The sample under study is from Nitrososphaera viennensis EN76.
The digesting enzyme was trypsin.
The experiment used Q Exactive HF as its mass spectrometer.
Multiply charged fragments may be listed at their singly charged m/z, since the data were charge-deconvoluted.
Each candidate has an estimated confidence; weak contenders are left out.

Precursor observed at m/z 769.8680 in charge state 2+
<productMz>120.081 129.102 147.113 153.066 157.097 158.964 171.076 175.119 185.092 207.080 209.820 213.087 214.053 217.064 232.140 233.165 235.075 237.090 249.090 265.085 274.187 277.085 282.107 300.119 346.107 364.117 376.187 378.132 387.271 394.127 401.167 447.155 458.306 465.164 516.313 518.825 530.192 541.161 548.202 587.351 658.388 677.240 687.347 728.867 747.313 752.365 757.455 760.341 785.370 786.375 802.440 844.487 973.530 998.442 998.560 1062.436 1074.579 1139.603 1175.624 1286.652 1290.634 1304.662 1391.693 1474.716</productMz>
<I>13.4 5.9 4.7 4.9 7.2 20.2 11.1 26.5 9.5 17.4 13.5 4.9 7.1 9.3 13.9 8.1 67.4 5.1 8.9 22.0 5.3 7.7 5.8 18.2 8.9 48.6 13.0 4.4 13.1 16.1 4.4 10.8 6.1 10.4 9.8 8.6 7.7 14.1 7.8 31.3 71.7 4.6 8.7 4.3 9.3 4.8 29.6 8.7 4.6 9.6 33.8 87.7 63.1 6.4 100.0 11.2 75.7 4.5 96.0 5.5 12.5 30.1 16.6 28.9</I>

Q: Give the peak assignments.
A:
175.119 y(1) +R
274.187 y(2) +V
387.271 y(3) +I
516.313 y(4) +E
587.351 y(5) +A
658.388 y(6) +A
757.455 y(7) +V
844.487 y(8) +S
973.530 y(9) +E
1074.579 y(10) +T
1175.624 y(11) +T
1304.662 y(12) +E
1391.693 y(13) +S
235.075 b(2) +M[Oxidation]S
364.117 b(3) +E
465.164 b(4) +T
1286.652 y(12)-H2O
687.347 y(13)-H2O^2+
171.076 b(2)-CH4SO
217.064 b(2)-H2O
300.119 b(3)-CH4SO
346.107 b(3)-H2O
401.167 b(4)-CH4SO
447.155 b(4)-H2O
548.202 b(5)-H2O
677.240 b(6)-H2O
207.080 a(2)

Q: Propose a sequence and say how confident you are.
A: M[Oxidation]SETTESVAAEIVR [90%]

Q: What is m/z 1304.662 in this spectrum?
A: The annotation at m/z 1304.662 is y(12), which stands for the last 12 residues (ETTESVAAEIVR), charge 1+.

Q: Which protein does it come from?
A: Nucleotide-binding protein related to universal stress protein UspA (NVIE_019870, A0A060HL67), residues 91 to 104.